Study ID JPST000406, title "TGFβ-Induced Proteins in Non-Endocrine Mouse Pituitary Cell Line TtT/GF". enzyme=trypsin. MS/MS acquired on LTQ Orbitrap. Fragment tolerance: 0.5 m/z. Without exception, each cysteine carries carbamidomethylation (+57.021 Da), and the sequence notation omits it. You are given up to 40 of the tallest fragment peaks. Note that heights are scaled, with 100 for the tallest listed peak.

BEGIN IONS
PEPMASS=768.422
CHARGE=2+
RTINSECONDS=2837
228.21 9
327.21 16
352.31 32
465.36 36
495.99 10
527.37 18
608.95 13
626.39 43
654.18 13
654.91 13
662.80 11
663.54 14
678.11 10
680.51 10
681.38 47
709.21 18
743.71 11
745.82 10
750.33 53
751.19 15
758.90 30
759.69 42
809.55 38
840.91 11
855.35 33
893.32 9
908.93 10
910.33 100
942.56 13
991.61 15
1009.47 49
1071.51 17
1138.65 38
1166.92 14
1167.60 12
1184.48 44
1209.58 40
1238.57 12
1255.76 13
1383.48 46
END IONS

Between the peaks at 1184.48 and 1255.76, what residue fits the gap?
A gap of 71.28 fits alanine (A), residue mass 71.04.

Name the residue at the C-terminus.
K (lysine).

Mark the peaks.
y8 = 910.33, y9 = 1009.47, y6 = 681.38, b13 = 1383.48, b11 = 1184.48, b6 = 626.39, precursor-H2O 2+ = 759.69, y11 = 1209.58, y7 = 809.55, y10 = 1138.65, y4 = 465.36, b8 = 855.35, y3 = 352.31, b5 = 527.37, b7-H2O = 709.21, b10 = 1071.51, b3 = 327.21, y9-H2O = 991.61, y12 2+ = 654.91, b12 = 1255.76, b9 = 942.56, b12-NH3 = 1238.57, b11-NH3 = 1167.60, b2 = 228.21, y8-NH3 = 893.32

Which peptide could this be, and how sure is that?
LNVAEVTQSEIAQK[+6.0201]
Confidence: secure

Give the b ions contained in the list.
b2, b3, b5, b6, b8, b9, b10, b11, b12 and b13.

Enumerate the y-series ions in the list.
y3, y4, y6, y7, y8, y9, y10, y11 and y12.

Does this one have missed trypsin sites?
There are none.